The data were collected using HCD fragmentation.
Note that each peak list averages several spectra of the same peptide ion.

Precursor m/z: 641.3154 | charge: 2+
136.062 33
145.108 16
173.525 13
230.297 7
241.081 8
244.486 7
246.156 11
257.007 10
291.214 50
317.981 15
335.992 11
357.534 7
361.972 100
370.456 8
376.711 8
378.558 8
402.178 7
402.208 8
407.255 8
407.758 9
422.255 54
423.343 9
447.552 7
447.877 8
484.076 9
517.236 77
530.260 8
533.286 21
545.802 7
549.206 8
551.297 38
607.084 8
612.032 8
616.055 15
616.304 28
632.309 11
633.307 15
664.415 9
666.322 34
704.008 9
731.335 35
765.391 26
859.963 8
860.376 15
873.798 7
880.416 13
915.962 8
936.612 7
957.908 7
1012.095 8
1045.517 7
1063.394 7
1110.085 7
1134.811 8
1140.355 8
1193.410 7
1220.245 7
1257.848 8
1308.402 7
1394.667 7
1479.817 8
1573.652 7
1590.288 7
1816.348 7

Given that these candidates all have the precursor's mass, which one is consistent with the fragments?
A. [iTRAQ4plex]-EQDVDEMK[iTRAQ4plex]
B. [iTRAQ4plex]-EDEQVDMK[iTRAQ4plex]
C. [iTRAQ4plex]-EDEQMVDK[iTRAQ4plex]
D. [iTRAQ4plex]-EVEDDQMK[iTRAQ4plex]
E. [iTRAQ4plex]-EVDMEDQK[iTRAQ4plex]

A, peptide [iTRAQ4plex]-EQDVDEMK[iTRAQ4plex].

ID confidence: almost certain, 99%
Labelled peaks:
145.108: whole tag
246.156: a1+
291.214: y1+
402.208: b2+
422.255: y2+
517.236: b3+
533.286: y3-H2O+
551.297: y3+
616.304: b4+
632.309: precursor-H2O++
666.322: y4+
731.335: b5+
765.391: y5+
860.376: b6+
880.416: y6+